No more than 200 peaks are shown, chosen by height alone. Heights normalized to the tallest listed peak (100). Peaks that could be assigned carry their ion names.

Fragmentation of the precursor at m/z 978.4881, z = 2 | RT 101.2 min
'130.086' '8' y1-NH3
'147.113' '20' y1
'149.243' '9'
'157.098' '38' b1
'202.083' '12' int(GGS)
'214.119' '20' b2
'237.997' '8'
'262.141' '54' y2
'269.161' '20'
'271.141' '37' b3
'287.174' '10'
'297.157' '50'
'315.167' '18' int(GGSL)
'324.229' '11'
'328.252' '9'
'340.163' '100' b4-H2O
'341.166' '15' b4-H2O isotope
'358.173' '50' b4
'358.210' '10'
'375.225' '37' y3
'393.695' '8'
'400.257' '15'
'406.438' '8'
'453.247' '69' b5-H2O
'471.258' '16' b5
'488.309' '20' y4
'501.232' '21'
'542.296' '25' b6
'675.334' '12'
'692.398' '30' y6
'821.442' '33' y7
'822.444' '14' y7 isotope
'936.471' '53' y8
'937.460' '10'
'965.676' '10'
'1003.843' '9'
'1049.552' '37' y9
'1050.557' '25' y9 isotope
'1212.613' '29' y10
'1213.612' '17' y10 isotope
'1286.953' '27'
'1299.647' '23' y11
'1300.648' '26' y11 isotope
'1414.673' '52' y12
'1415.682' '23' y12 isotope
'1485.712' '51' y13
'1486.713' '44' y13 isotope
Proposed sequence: (carb)-LGGSLADSYLDEGFLLDK (prob. 90%)
Molecular formula: C87H134N20O31 | Precursor mass error: +4.7 ppm | Explained intensity: 80% | Source protein: T-complex protein 1 subunit beta (CCT2, P78371) | Species: Homo sapiens | Measured neutral mass: 1954.962 Da | Stretches of unproven order: G13-F14

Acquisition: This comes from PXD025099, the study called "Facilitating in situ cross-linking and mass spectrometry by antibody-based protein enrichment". Source species: Homo sapiens. Conditions of this sample: treatment: no cross-linker; extract: anti-CCT antibody immunoprecipitation. The proteins were cleaved with trypsin. Spectra were acquired by HCD fragmentation; the instrument was Q Exactive HF.